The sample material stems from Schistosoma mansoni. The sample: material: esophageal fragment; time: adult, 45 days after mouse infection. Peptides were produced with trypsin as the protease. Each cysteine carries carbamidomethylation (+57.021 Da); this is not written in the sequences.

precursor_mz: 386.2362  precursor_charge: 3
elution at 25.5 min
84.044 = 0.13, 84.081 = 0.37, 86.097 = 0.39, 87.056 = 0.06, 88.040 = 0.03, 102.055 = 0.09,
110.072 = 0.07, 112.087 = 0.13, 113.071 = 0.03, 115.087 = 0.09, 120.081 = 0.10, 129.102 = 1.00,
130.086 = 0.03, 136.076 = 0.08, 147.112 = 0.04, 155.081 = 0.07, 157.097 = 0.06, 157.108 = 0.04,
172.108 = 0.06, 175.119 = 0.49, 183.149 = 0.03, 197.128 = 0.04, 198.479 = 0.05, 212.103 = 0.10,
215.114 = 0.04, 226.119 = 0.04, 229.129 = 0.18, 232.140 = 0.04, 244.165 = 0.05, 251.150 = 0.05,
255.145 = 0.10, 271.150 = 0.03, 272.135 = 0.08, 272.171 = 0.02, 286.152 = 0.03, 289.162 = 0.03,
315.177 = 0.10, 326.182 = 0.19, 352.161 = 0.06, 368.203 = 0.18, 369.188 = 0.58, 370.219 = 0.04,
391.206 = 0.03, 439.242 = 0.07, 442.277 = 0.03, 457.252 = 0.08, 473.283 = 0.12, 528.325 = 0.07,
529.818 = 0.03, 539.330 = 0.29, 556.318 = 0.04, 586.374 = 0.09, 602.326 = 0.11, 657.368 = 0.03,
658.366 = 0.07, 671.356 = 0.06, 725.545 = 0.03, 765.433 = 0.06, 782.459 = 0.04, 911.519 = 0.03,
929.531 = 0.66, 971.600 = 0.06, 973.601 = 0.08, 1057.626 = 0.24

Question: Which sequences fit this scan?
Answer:
  VKFSRPVAPR: 0.99

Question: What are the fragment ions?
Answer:
- y1, 175.119
- y2, 272.171
- y3(2+), 172.108
- y4, 442.277
- y5, 539.330
- y7, 782.459
- y8, 929.531
- y9, 1057.626
- y1-H2O, 157.108
- y2-NH3, 255.145
- y3-NH3, 326.182
- y7-NH3, 765.433
- y8-H2O, 911.519
- internal FSR, 391.206
- immonium K-NH3, 84.081
- immonium R-NH3, 112.087
- immonium F, 120.081

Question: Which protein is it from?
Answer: 40S ribosomal protein S26 (G4VPM7), residues 104 to 113.

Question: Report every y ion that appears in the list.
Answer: y1, y2, y3, y4, y5, y7, y8 and y9.

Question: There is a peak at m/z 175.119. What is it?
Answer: Peak m/z 175.119 -> y1: the last residue (R), charge 1+.